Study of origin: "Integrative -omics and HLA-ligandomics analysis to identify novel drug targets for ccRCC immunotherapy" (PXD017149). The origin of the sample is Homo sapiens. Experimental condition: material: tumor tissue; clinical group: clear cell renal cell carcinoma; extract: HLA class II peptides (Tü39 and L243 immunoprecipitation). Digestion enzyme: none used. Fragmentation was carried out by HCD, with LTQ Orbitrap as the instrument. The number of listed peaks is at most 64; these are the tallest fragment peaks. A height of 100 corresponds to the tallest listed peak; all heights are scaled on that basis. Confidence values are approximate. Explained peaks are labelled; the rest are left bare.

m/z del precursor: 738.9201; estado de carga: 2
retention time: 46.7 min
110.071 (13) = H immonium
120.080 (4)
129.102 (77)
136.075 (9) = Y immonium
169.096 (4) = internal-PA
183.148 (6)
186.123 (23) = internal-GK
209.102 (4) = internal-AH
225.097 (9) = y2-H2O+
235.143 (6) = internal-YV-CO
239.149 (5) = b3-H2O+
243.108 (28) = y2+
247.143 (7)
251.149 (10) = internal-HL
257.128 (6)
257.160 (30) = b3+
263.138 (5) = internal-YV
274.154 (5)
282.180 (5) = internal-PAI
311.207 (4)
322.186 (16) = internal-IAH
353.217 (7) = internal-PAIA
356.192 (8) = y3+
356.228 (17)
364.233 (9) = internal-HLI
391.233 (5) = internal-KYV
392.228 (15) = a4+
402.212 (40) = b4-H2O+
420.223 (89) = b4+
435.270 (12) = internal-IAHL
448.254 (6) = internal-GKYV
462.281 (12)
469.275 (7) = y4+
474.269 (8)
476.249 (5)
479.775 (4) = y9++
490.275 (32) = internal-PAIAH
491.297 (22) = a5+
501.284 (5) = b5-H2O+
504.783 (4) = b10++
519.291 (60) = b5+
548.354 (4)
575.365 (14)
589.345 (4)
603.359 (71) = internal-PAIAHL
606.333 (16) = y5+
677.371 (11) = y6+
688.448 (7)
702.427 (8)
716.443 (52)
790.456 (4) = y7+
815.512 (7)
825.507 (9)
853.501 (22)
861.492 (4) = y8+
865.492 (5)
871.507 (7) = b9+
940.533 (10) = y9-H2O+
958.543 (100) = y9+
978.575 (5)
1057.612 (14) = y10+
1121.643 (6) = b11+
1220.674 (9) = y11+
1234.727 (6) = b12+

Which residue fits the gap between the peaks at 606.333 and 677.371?
The gap amounts to 71.038; the matching residue is alanine (A) at residue mass 71.037.

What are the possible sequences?
AGKYVPAIAHLIHS 99%

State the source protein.
Probable serine carboxypeptidase CPVL (CPVL, Q9H3G5), residues 206 to 219.

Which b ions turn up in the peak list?
b3, b4, b5, b9, b10, b11 and b12.

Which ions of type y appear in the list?
y2, y3, y4, y5, y6, y7, y8, y9, y10 and y11.

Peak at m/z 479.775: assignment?
m/z 479.775 is labelled y9++, which refers to the last 9 residues (PAIAHLIHS), charge 2+.